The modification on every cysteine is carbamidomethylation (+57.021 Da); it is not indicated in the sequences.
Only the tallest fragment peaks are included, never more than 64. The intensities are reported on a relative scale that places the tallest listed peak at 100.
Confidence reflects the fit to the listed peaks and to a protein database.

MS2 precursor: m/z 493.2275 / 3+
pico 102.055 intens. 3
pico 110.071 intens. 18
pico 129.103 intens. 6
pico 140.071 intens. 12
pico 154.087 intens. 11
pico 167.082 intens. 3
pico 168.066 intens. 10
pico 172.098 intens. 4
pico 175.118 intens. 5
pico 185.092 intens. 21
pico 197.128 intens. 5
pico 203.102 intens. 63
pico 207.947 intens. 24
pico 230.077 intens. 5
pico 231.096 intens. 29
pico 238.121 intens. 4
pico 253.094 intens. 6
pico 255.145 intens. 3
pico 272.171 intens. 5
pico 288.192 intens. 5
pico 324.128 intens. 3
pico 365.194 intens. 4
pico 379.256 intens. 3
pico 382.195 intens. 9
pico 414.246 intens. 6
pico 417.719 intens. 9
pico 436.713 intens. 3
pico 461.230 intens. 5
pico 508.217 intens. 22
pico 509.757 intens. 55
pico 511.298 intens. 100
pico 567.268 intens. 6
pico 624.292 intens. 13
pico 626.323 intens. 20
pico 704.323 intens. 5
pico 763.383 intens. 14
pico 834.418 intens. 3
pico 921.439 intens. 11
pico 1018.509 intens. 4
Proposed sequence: TENDPSAHDPAAPR (99%)
PTMs: none; Molecular formula: C60H92N20O24; Error: +0.9 ppm; Bond coverage: 11 of 13; From protein: Serine protease PepD (RAM_42775, A0A9R0P622); Location: 2-15; Order taken from the database: T1-E2
Peak identities:
mz,ion
102.055,immonium E
110.071,immonium H
167.082,internal-PS-H2O
175.118,y1
185.092,internal-PS
203.102,a2
230.077,internal-ND
231.096,b2
253.094,internal-HD
255.145,y2-NH3
272.171,y2
324.128,internal-AHD
382.195,y7^2+
414.246,y4
417.719,y8^2+
461.230,y9^2+
508.217,internal-PSAHD
509.757,y10^2+
511.298,y5
567.268,y11^2+
624.292,y12^2+
626.323,y6
763.383,y7
834.418,y8
1018.509,y10

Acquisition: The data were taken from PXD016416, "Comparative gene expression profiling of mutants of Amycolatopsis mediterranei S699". This one is from Amycolatopsis mediterranei S699. The sample: material: cells. The proteins underwent trypsin digestion. The experiment used Q Exactive as its mass spectrometer.